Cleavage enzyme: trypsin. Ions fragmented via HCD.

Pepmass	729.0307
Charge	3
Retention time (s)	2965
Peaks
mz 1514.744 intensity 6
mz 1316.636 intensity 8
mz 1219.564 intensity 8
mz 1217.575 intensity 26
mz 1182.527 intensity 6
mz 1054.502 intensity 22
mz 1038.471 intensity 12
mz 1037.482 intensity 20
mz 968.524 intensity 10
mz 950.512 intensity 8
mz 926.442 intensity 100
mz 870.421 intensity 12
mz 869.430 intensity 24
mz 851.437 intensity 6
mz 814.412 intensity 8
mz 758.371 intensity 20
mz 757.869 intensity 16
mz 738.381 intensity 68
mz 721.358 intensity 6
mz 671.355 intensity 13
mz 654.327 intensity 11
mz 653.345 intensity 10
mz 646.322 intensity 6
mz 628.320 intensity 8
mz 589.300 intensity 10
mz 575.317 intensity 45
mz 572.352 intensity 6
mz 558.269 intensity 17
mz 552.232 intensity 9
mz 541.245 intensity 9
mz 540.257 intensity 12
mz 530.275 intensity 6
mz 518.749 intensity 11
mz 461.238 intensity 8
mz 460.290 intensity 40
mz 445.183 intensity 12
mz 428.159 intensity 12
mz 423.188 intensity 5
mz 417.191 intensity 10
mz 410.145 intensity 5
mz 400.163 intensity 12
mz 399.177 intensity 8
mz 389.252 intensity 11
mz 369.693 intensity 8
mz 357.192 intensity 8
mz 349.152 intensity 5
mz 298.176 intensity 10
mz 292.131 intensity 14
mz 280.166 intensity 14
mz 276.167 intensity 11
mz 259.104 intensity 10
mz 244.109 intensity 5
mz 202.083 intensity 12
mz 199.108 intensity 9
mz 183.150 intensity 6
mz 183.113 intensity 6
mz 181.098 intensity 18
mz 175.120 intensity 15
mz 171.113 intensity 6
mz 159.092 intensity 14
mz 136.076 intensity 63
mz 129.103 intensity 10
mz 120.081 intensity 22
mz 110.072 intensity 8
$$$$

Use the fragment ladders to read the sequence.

Neutral mass 2184.070 Da (precursor m/z 729.0307, 3+).

Stepping through the y ions from the C-terminus, beginning from water plus a proton (19.018):
y1 175.120: +156.102 = R
y2 276.167: +101.047 = T
y3 389.252: +113.085 = L/I
y4 460.290: +71.038 = A
y5 575.317: +115.027 = maybe D
y6 738.381: +163.064 = Y
y7 869.430: +131.049 = M
y8 926.442: +57.012 = G
y9 1054.502: +128.060 = Q
y10 1217.575: +163.073 = Y
y11 1316.636: +99.061 = V
y13 1514.744: +198.108 = maybe P + T; order not shown
Whole peptide (MH+) minus the last y ion: 670.33 = an unassigned stretch

b-ion series, N-terminus onward, starting at 1.007 (a proton):
b2 202.083: +201.076 = maybe N + S; order not shown
b3 259.104: +57.021 = G
b4 445.183: +186.079 = W
b5 558.269: +113.086 = L/I
b6 671.355: +113.086 = L/I
b(n) 968.524: +297.169 = an unassigned stretch

Partial sequence: [201.076 Da]GWLL[198.108 Da]VYQGMY[115.027 Da]ALTR. Any L could be I.

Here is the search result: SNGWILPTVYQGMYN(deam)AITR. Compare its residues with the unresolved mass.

SN accounts for the 201.076 gap (calc. 201.075).
PT accounts for the 198.108 gap (calc. 198.100).
N(deam) accounts for the 115.027 gap (calc. 115.027).
Whole peptide: calculated 2184.067 Da, measured 2184.070.

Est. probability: 99%
Interpreted peaks: {"y8": 926.442, "y6": 738.381, "imm. Y": 136.076, "y5": 575.317, "y4": 460.290, "y10": 1217.575, "y7": 869.430, "y9": 1054.502, "y9-NH3": 1037.482, "y13++ 13C": 758.371, "internal-PT-H2O": 181.098, "b5": 558.269, "y13++": 757.869, "y1": 175.120, "imm. W": 159.092, "internal-YQ": 292.131, "internal-PTV-H2O": 280.166, "b6": 671.355, "b5-H2O": 540.257, "b4": 445.183, "b2": 202.083, "b4-NH3": 428.159, "y3": 389.252, "y2": 276.167, "y9-H2O++": 518.749, "b6-NH3": 654.327, "a4": 417.191, "internal-PTVYQ": 589.300, "internal-PTV": 298.176, "b3": 259.104, "b6-H2O": 653.345, "b9": 968.524, "b5-NH3": 541.245, "internal-PT": 199.108, "y14++": 814.412, "b9-H2O": 950.512, "internal-GWI": 357.192, "internal-PTVY": 461.238, "y11": 1316.636, "y6++": 369.693, "internal-PT-CO": 171.113, "a5": 530.275, "internal-PTVYQG": 646.322, "y13": 1514.744, "y6-NH3": 721.358, "b8-H2O": 851.437, "internal-GW": 244.109, "internal-YQG": 349.152}